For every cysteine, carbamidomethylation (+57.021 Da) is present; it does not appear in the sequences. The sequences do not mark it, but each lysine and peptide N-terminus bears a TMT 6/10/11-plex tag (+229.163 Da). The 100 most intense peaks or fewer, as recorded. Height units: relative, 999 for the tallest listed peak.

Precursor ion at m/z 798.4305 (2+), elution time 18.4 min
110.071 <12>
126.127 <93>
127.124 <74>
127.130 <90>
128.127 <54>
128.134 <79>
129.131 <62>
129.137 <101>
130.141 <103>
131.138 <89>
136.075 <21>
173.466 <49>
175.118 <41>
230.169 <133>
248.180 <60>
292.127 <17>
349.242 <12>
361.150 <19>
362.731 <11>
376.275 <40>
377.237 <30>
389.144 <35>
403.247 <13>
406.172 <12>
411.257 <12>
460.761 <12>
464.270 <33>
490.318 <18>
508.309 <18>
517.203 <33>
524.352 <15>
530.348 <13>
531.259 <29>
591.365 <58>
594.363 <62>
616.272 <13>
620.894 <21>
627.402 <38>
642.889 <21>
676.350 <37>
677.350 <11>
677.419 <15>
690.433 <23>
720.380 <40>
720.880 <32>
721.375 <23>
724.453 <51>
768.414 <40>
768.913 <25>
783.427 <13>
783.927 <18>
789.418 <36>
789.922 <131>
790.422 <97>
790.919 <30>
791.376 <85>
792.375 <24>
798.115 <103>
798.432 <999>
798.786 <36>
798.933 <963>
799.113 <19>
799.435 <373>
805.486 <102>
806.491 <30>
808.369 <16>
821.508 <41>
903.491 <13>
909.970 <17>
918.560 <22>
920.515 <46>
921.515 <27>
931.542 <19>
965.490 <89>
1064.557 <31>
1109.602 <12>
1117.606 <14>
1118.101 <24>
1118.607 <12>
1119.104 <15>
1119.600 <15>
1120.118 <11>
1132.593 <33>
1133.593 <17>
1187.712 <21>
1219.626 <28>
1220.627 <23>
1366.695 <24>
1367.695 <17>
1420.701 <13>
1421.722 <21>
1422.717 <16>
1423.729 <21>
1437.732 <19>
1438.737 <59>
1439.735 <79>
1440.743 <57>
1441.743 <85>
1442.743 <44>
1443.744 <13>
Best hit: FSPDDKWSR (0.99)
Precursor error: -2.8 ppm
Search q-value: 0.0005
Protein: H/ACA ribonucleoprotein complex subunit NOP10 (CTHT_0027550, G0S761)
Protein's organism: Chaetomium thermophilum
Labelled peaks: reporter 126.127; reporter 127.124; reporter 127.130; reporter 128.127; reporter 128.134; reporter 129.131; reporter 129.137; reporter 130.141; reporter 131.138; y1 175.118; intact tag 230.169; a1 349.242; b1 377.237; y4^2+ 403.247; y5^2+ 460.761; b2 464.270; b4 676.350; b4 M+1 677.350; precursor-17^2+ 789.922; precursor-17^2+ M+1 790.422; precursor-17^2+ M+2 790.919; b5 791.376; b5 M+1 792.375; precursor^2+ 798.432; precursor^2+ M+1 798.933; precursor^2+ M+2 799.435; y4 805.486; y4 M+1 806.491; y5-17 903.491; y5 920.515; y5 M+1 921.515; y7 1132.593; y7 M+1 1133.593; y8 1219.626; y8 M+1 1220.627

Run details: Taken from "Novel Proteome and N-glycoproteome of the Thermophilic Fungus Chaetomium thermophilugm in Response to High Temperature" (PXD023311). Sample: Thermochaetoides thermophila. Sample details: strain: CGMCC 3.17990; material: mycelium; medium: CCM medium; time: 3 days growth; temperature: 30, 50 and 55 °C mixed in one TMT set; fraction: 10. Digestion of the proteins employed trypsin. The spectra come from Q Exactive Plus, and fragmentation was by HCD.